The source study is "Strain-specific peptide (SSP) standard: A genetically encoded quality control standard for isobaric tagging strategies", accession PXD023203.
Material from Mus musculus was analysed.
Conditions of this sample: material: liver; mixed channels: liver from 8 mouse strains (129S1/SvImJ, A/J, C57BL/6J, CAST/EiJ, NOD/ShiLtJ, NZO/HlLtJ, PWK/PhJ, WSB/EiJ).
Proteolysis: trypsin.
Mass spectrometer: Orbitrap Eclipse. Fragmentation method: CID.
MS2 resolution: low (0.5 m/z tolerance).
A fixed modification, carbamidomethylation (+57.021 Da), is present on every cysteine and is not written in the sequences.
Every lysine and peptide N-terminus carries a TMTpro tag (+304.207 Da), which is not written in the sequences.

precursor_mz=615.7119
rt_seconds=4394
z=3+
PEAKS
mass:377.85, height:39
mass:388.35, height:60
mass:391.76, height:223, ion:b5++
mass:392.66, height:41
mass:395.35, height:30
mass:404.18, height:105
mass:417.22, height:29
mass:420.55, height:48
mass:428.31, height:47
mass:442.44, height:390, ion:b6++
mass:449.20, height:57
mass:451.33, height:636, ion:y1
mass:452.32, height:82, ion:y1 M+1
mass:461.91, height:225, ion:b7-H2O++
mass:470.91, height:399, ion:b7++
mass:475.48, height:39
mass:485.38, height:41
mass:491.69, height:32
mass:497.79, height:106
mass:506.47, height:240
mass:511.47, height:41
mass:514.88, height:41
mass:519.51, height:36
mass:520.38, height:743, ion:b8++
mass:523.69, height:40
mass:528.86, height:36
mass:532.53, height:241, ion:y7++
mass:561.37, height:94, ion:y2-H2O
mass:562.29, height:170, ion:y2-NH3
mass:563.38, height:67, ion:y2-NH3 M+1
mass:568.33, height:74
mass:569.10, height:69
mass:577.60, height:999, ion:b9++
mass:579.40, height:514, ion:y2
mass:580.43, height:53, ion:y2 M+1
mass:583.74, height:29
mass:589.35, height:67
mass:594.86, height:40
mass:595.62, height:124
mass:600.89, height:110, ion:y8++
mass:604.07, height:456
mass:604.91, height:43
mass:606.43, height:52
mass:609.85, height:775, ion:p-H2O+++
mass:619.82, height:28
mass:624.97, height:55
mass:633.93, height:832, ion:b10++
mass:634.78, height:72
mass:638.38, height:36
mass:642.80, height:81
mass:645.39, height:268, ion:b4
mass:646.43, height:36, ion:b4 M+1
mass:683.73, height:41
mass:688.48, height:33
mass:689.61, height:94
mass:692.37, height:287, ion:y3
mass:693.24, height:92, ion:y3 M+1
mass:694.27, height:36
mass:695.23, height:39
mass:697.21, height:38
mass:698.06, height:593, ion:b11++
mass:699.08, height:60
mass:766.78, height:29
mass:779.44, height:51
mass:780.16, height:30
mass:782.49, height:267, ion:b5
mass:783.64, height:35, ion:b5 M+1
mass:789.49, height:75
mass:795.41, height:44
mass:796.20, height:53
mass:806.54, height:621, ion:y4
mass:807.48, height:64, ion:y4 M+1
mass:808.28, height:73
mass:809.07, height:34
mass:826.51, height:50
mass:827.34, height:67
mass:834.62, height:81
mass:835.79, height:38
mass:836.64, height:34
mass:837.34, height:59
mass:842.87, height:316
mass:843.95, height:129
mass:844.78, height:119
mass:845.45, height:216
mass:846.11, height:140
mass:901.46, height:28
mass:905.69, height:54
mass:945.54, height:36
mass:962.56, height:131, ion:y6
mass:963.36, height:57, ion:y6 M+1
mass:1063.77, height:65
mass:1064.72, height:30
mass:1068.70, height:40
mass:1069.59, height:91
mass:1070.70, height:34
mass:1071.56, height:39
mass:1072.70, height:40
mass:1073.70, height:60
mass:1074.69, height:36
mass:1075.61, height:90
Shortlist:
#1 GLGIHTGVNLQK - 0.99
Modifications: only the fixed ones
Elemental formula: C70[13C]14H143N19[15N]4O22
Error: +0.5 ppm
Explained intensity: 64%
Bonds covered: 8 of 11
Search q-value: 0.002
Taxon: Mus musculus
Neutral mass: 1844.114 Da